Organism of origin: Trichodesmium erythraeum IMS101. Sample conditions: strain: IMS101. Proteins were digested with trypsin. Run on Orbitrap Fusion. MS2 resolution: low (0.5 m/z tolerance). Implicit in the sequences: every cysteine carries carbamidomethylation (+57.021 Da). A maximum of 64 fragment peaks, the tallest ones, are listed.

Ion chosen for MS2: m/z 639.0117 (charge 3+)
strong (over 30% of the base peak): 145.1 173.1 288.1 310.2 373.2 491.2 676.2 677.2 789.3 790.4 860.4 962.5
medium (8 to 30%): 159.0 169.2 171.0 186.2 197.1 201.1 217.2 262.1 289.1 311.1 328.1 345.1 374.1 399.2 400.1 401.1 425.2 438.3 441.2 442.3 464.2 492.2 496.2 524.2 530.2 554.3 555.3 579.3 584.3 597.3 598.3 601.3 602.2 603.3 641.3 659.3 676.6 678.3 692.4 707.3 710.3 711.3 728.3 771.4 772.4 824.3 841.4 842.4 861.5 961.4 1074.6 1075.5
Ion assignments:
- 262.1: y2+
- 491.2: y4+
- 310.2: y5++
- 676.2: y6+
- 789.3: y7+
- 860.4: y8+
- 961.4: y9+
- 1074.6: y10+
- 173.1: b2+
- 288.1: b3+
- 401.1: b4+
- 597.3: b6+
- 710.3: b7+
- 841.4: b8+
- 602.2: y5-NH3+
- 659.3: y6-NH3+
- 842.4: y8-H2O+
- 692.4: b7-H2O+
- 145.1: a2+
- 373.2: a4+ or y3-NH3+
- 492.2: y4+ isotope
- 598.3: b6+ isotope
- 711.3: b7+ isotope
Top hit: TADIPVLMLTALGQTQDK
Assignment confidence: 0.99
PTMs: none
Molecular formula: C83H143N21O28S
Precursor mass error: +0.0 ppm
Intensity explained: 51%
Source protein: DNA-binding dual master transcriptional regulator RpaA (Tery_4937, Q10V72)
Taxon: Trichodesmium erythraeum
Residues whose order the peaks leave open: T1-A2, P5-V6, T15-Q16, D17-K18